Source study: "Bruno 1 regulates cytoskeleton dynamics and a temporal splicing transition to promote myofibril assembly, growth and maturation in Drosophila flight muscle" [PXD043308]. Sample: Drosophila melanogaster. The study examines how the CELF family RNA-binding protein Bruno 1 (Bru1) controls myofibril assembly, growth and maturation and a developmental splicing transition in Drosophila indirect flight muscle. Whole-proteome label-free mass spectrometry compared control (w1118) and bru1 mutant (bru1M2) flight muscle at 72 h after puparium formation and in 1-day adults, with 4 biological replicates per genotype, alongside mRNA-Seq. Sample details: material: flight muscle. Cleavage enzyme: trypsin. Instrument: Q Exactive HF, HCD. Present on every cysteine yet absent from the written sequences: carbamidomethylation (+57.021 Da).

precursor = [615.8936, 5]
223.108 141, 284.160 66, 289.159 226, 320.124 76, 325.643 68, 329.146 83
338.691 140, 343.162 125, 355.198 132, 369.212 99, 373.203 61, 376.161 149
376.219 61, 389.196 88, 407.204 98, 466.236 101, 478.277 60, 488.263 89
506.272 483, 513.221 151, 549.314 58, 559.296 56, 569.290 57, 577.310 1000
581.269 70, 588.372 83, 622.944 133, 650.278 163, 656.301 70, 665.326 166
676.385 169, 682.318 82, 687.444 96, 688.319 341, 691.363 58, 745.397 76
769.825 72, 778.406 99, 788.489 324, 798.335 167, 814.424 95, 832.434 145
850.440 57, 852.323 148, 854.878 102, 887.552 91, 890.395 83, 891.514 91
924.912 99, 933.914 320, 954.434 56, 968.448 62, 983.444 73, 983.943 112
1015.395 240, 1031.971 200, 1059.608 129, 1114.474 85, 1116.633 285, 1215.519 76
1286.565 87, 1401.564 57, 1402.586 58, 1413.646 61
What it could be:
  HAPTVAVSSYPVSAIGHDATVYSDHHGYH, 99%
Modifications: none | Molecular formula: C137H195N39O43 | Intensity explained: 67% | Bonds covered: 19 of 28 | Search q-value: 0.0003 | From protein: HL02234p (Vajk3, Q9V3Z9) | Precursor neutral mass: 3074.432 Da | Residues the ladder does not order: H1-T4, H17-D18, Y22-D24, G27-H29
Peak assignments:
376.16 → y(3)
513.22 → y(4)
650.28 → y(5)
325.64 → y(5) 2+
1015.40 → y(8)
1114.47 → y(9)
1215.52 → y(10)
1286.57 → y(11)
769.83 → y(13) 2+
798.34 → y(14) 2+
854.88 → y(15) 2+
890.40 → y(16) 2+
933.91 → y(17) 2+
622.94 → y(17) 3+
983.44 → y(18) 2+
1031.97 → y(19) 2+
688.32 → y(19) 3+
407.20 → b(4)
506.27 → b(5)
577.31 → b(6)
289.16 → b(6) 2+
676.39 → b(7)
338.69 → b(7) 2+
850.44 → b(9)
924.91 → y(17)-H2O 2+
389.20 → b(4)-H2O
488.26 → b(5)-H2O
559.30 → b(6)-H2O
745.40 → b(8)-H2O
373.20 → b(8)-H2O 2+
832.43 → b(9)-H2O
478.28 → a(5)
549.31 → a(6)
284.16 → PVS internal
355.20 → PVSA internal
369.21 → APTV internal
983.94 → y(18) 2+ M+1